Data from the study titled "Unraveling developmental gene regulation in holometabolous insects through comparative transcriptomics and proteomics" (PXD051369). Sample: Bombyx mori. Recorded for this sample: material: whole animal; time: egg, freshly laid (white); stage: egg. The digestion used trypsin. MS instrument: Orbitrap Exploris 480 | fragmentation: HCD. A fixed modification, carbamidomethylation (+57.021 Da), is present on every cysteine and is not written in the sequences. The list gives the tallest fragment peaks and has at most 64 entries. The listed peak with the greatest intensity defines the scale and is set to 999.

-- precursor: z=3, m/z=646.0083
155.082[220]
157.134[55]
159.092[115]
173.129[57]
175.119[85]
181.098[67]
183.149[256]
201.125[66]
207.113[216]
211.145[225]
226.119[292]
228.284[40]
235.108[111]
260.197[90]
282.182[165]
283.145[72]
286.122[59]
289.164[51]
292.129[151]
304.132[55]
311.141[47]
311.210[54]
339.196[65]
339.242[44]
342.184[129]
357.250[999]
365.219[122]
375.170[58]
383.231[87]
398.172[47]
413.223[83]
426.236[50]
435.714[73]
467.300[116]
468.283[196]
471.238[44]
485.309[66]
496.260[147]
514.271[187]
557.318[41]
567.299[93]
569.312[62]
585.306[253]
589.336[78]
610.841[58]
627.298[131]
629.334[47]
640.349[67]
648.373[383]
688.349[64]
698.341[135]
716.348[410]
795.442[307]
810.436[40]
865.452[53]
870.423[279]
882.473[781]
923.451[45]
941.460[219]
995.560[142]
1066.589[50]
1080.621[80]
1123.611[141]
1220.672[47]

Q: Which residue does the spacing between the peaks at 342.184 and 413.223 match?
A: Gap: 71.039 | Match: alanine (A) | Residue mass: 71.037

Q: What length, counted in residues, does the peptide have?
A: Length: 18 residues.

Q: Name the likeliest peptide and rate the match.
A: MPIATMAPGALSFYQPLK (very likely)

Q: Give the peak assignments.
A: 357.250 = y(3)+, 882.473 = y(7)+, 716.348 = b(7)+, 648.373 = y(5)+, 795.442 = y(6)+, 226.119 = int QP, 870.423 = b(9)+, 183.149 = int PI-CO, 585.306 = int PIATMA, 211.145 = int PI, 155.082 = int PG, 941.460 = b(10)+, 207.113 = int SF-CO, 468.283 = y(4)-NH3+, 514.271 = b(5)+, 282.182 = int PIA, 292.129 = int YQ, 496.260 = b(5)-H2O+, 995.560 = y(8)+, 1123.611 = y(10)+, 698.341 = b(7)-H2O+, 627.298 = b(6)-H2O+, 342.184 = b(3)+, 467.300 = y(4)-H2O+, 235.108 = int SF, 260.197 = y(2)+, 383.231 = int PIAT, 413.223 = b(4)+, 283.145 = int FY-CO, 201.125 = int LS, 485.309 = y(4)+, 688.349 = a(7)+, 286.122 = int ATM-H2O, 610.841 = y(11)++, 375.170 = int ATMA, 173.129 = int LS-CO, 304.132 = int ATM, 865.452 = y(7)-NH3+, 426.236 = int PGALS, 1066.589 = y(9)+, 311.141 = int FY, 398.172 = int SFY, 1220.672 = y(11)+, 923.451 = b(10)-H2O+, 339.242 = y(3)-H2O+

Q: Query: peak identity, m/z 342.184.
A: Identity of m/z 342.184: b(3)+ - the first 3 residues (MPI), charge 1+.

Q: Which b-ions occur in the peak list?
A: b3, b4, b5, b7, b9 and b10.

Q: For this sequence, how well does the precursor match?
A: Theory gives m/z 646.0072; the error is then +1.7 ppm.